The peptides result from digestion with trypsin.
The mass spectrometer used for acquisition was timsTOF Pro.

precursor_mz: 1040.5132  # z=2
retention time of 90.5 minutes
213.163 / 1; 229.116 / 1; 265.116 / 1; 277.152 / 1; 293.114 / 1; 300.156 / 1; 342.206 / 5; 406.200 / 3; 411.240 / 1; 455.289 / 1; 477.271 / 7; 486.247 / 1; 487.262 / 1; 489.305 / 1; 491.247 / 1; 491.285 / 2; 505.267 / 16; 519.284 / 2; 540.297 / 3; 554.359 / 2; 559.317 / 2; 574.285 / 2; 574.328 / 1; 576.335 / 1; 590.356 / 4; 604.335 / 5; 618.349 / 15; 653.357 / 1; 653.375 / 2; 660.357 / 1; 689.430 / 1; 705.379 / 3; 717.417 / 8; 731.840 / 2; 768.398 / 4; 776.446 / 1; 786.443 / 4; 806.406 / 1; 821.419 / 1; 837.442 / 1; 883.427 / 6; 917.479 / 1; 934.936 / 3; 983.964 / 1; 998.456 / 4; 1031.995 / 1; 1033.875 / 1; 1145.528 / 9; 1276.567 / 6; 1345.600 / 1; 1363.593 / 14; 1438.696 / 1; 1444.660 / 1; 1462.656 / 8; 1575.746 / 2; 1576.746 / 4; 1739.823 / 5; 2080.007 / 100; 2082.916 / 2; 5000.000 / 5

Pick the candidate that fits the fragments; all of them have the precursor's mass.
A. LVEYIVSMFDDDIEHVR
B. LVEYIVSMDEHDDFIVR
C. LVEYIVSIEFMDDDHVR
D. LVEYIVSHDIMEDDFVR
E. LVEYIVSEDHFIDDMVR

A, i.e. LVEYIVSMFDDDIEHVR.

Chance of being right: 0.99
Interpreted peaks:
y3: 411.24
y4: 540.30
y5: 653.38
y6: 768.40
y7: 883.43
y8: 998.46
y9: 1145.53
y10: 1276.57
y11: 1363.59
y12: 1462.66
y12++: 731.84
y13: 1575.75
y16++: 983.96
b2: 213.16
b3: 342.21
b4: 505.27
b5: 618.35
b6: 717.42
y11-H2O: 1345.60
y12-H2O: 1444.66
b4-H2O: 487.26
b7-H2O: 786.44
b8-H2O: 917.48
a4: 477.27
a5: 590.36
prec-NH3++: 1032.00
prec: 2080.01
int(VE): 229.12
int(EY-CO): 265.12
int(EY): 293.11
int(EYI): 406.20